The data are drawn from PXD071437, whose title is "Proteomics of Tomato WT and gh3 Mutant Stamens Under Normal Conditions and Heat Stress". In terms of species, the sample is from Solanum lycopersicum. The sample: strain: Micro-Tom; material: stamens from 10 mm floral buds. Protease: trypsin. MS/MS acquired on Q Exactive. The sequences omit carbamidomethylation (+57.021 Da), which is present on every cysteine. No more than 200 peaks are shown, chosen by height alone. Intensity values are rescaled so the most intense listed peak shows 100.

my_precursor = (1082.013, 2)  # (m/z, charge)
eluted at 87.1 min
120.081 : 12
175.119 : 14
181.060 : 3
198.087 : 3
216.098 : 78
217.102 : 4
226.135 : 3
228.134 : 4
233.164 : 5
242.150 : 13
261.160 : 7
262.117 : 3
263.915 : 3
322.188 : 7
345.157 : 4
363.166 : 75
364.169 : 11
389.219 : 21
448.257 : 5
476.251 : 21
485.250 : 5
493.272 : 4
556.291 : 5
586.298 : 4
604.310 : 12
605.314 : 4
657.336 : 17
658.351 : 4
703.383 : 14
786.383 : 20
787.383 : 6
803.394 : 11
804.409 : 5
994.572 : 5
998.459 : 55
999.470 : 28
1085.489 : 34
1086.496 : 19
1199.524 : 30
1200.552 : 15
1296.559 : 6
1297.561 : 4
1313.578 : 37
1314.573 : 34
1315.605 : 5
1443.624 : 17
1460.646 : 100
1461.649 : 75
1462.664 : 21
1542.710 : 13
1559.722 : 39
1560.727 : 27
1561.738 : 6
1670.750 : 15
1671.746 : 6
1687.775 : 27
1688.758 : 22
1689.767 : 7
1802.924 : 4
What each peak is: y1+ 175.119, y2+ 322.188, y3+ 485.250, y4+ 556.291, y5+ 657.336, y6+ 786.383, y8+ 998.459, y9+ 1085.489, y10+ 1199.524, y11+ 1313.578, y12+ 1460.646, y13+ 1559.722, y14+ 1687.775, b2+ 216.098, b3+ 363.166, b4+ 476.251, b5+ 604.310, b6+ 703.383, y11-NH3+ 1296.559, y12-NH3+ 1443.624, y14-NH3+ 1670.750, b2-H2O+ 198.087, b3-H2O+ 345.157, b5-H2O+ 586.298, a4+ 448.257, QV internal 228.134, FL-CO internal 233.164, LQ internal 242.150, FL internal 261.160, FN internal 262.117, QFL internal 389.219, imm. F 120.081, b2+ M+1 217.102, b3+ M+1 364.169, b5+ M+1 605.314, y6+ M+1 787.383, y8+ M+1 999.470, y9+ M+1 1086.496, y11-NH3+ M+1 1297.561, y11+ M+1 1314.573, y12+ M+1 1461.649, y12+ M+2 1462.664, y13+ M+1 1560.727, y13+ M+2 1561.738, y14-NH3+ M+1 1671.746
Top hit: SQFLQVFNNSPDETAYFR (99%)
Modified residues: none; Cleavages seen: 15 of 17; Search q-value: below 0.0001; Observed mass: 2162.011 Da